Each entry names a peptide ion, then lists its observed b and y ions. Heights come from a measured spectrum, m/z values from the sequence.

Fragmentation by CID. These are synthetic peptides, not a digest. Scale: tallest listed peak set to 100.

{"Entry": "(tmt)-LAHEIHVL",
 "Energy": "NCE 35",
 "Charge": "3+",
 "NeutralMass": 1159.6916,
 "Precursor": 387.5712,
 "m_z": [465.772, 515.306, 276.179, 414.291, 231.170, 340.700, 610.356, 793.477, 132.102, 343.254, 397.242, 481.313, 374.211, 551.350, 680.393],
 "intensity": [100.0, 20.0, 10.0, 7.0, 6.0, 6.0, 5.0, 5.0, 3.0, 2.0, 2.0, 2.0, 1.0, 1.0, 1.0],
 "ann": ["b6^2", "b7^2", "b3^2", "b2", "y2", "b4^2", "y5", "b5", "y1", "b1", "b5^2", "y4", "y6^2", "b3", "b4"]}

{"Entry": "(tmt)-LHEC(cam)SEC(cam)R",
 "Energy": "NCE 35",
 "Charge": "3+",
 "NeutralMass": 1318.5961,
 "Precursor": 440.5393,
 "m_z": [480.313, 551.224, 335.150, 305.182, 385.197, 711.255, 493.234, 175.119, 240.660, 343.254, 428.713, 464.192, 609.356, 420.652, 356.131, 840.297, 489.182, 573.250, 276.116],
 "intensity": [100.0, 69.6, 49.3, 40.6, 37.7, 36.2, 29.0, 27.5, 23.2, 23.2, 20.3, 15.9, 15.9, 14.5, 8.7, 8.7, 7.2, 7.2, 1.4],
 "ann": ["b2", "y4", "y2", "b3^2", "b4^2", "y5", "b6^2", "y1", "b2^2", "b1", "b5^2", "y3", "b3", "y6^2", "y5^2", "y6", "y7^2", "b7^2", "y4^2"]}

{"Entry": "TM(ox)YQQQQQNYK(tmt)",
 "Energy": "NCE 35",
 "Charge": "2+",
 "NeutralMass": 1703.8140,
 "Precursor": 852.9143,
 "m_z": [728.873, 653.382, 909.499, 376.276, 781.441, 1166.490, 1037.558, 539.339, 1165.616, 540.212, 796.329, 1329.553, 668.271, 1052.447, 924.388, 1293.675, 1456.738, 412.154, 583.312, 647.341, 249.090, 802.390],
 "intensity": [100.0, 67.0, 66.0, 63.0, 59.0, 50.0, 49.0, 47.0, 47.0, 32.0, 28.0, 23.0, 21.0, 17.0, 16.0, 16.0, 11.0, 10.0, 7.0, 7.0, 5.0, 4.0],
 "ann": ["y9^2", "y3", "y5", "y1", "y4", "b9", "y6", "y2", "y7", "b4", "b6", "b10", "b5", "b8", "b7", "y8", "y9", "b3", "y7^2", "y8^2", "b2", "y10^2"]}

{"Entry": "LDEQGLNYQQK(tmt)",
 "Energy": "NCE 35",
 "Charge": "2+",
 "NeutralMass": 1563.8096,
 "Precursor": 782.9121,
 "m_z": [909.499, 632.393, 795.456, 376.276, 504.334, 1079.605, 604.335, 933.431, 656.325, 1189.548, 668.857, 486.219, 770.368, 1061.490, 1022.583, 543.241, 726.370, 358.161, 1207.663, 1336.706, 540.306, 229.118, 455.253, 511.795],
 "intensity": [100.0, 81.0, 72.0, 71.0, 68.0, 53.0, 36.0, 29.0, 27.0, 27.0, 25.0, 21.0, 20.0, 20.0, 18.0, 11.0, 8.0, 7.0, 6.0, 6.0, 4.0, 2.0, 2.0, 2.0],
 "ann": ["y5", "y3", "y4", "y1", "y2", "y7", "y8^2", "b8", "b6", "b10", "y9^2", "b4", "b7", "b9", "y6", "b5", "y10^2", "b3", "y8", "y9", "y7^2", "b2", "y5^2", "y6^2"]}

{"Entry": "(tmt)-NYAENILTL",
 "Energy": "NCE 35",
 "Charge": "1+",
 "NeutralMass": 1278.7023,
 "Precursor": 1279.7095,
 "m_z": [934.483, 1047.567, 821.399, 1148.615, 707.356, 578.314, 507.276, 936.504],
 "intensity": [100.0, 99.0, 57.0, 57.0, 21.0, 10.0, 7.0, 2.0],
 "ann": ["b6", "b7", "b5", "b8", "b4", "b3", "b2", "y8"]}

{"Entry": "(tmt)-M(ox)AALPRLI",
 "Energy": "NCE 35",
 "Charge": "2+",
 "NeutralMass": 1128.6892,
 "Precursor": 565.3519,
 "m_z": [519.280, 443.263, 632.364, 499.805, 753.498, 498.340, 682.461, 377.206, 611.424, 998.602, 341.734, 448.243, 245.186, 401.287, 729.417, 885.518],
 "intensity": [100.0, 98.9, 74.7, 68.1, 61.5, 50.5, 31.9, 24.2, 16.5, 16.5, 13.2, 11.0, 8.8, 3.3, 2.2, 2.2],
 "ann": ["b3", "b6^2", "b4", "b7^2", "y7", "y4", "y6", "b1", "y5", "b7", "y6^2", "b2", "y2", "y3", "b5", "b6"]}

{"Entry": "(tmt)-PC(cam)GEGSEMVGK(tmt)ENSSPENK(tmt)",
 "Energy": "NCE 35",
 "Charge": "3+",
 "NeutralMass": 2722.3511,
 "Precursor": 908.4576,
 "m_z": [890.478, 1004.521, 716.414, 774.425, 860.426, 1117.527, 1026.028, 1174.549, 823.959, 490.319, 795.905, 673.318, 960.963, 376.276, 917.447, 889.480, 946.414, 803.446, 1176.523, 1133.564, 1077.454, 1119.060, 730.339, 817.371, 619.361, 745.914, 954.001, 1233.544, 358.711, 487.254, 544.275, 1090.549, 1199.075, 997.517, 1053.006, 502.764, 567.285, 1547.843, 1646.911, 327.223],
 "intensity": [100.0, 59.0, 54.0, 47.0, 40.0, 36.0, 34.0, 28.0, 27.0, 23.0, 23.0, 22.0, 21.0, 20.0, 18.0, 17.0, 17.0, 16.0, 15.0, 14.0, 13.0, 13.0, 12.0, 11.0, 7.0, 7.0, 7.0, 7.0, 6.0, 6.0, 5.0, 5.0, 5.0, 4.0, 4.0, 3.0, 2.0, 2.0, 2.0, 1.0],
 "ann": ["y6", "y7", "y4", "y10^2", "b12^2", "b17^2", "y15^2", "b18^2", "y11^2", "y2", "b11^2", "b4", "b14^2", "y1", "b13^2", "y12^2", "b7", "y5", "b9", "y8", "b8", "y17^2", "b5", "b6", "y3", "y9^2", "y13^2", "b10", "y4^2", "b2", "b3", "y16^2", "y18^2", "y14^2", "b16^2", "y7^2", "y8^2", "y10", "y11", "b1"]}